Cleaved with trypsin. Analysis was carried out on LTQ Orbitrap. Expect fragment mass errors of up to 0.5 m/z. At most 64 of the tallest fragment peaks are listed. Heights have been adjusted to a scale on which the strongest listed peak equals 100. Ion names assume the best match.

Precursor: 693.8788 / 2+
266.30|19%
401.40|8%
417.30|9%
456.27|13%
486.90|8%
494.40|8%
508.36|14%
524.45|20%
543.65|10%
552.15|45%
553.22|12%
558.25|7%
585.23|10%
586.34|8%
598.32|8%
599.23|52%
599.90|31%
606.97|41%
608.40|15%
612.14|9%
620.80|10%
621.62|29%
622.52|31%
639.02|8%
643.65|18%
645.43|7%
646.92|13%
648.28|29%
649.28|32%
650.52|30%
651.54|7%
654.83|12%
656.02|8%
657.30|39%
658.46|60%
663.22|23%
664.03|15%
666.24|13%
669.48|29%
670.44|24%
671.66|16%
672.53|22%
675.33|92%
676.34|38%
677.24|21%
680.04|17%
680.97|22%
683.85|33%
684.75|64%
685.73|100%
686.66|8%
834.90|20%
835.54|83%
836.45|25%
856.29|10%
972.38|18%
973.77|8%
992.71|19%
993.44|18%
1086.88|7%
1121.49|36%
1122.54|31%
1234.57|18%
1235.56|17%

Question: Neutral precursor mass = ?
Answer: 1385.743 Da [(m/z − 1.00728) × 2].

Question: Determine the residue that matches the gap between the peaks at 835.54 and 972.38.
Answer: Between the peaks lies a gap of 136.84, matching histidine (H), for which the residue mass is 137.06.

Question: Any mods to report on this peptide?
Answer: Yes. Modification list: a heavy SILAC label on K12.

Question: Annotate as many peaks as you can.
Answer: y2+ = 266.30; y8++ = 486.90; y4+ = 494.40; b5+ = 552.15; b5+ iso1 = 553.22; y11++ = 643.65; b6+ = 649.28; prec-H2O++ = 684.75; prec-NH3++ = 685.73; y7+ = 835.54; y7+ iso1 = 836.45; y8+ = 972.38; b10+ = 1121.49; b10+ iso1 = 1122.54; b11+ = 1234.57; b11+ iso1 = 1235.56

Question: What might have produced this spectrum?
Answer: TAQNHPMLVELK(+6)
Conf.: 99%
Runners-up: none found